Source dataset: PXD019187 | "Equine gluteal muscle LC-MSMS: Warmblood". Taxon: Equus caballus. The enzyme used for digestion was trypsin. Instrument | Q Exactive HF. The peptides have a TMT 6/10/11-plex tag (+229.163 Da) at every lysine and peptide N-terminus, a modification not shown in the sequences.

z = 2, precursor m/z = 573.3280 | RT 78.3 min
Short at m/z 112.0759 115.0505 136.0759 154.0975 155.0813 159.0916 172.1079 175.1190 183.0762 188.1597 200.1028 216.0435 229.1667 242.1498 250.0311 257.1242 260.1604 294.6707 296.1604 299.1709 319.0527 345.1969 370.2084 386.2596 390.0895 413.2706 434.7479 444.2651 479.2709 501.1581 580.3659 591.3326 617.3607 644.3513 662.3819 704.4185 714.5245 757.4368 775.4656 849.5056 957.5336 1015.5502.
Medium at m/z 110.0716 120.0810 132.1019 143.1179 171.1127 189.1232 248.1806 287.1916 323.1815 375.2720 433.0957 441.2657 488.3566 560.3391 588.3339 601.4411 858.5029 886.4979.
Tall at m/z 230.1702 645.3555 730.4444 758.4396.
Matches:
1. GPGFGLQAGL - 0.99
Theoretical neutral mass: 1144.6443 Da
Error: -2.5 ppm
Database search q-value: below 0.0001
Species: Equus caballus
Observed mass: 1144.641 Da
Identified fragments:
* 132.1019 = y1
* 189.1232 = y2
* 260.1604 = y3
* 287.1916 = b1
* 441.2657 = b3
* 588.3339 = b4
* 645.3555 = b5
* 758.4396 = b6
* 886.4979 = b7
* 957.5336 = b8
* 171.1127 = y2-H2O
* 242.1498 = y3-H2O
* 370.2084 = y4-H2O
* 413.2706 = a3
* 560.3391 = a4
* 617.3607 = a5
* 730.4444 = a6
* 858.5029 = a7
* 155.0813 = int. PG
* 172.1079 = int. QA-CO
* 200.1028 = int. QA
* 257.1242 = int. QAG
* 299.1709 = int. GLQ
* 120.0810 = imm F
* 230.1702 = tag ion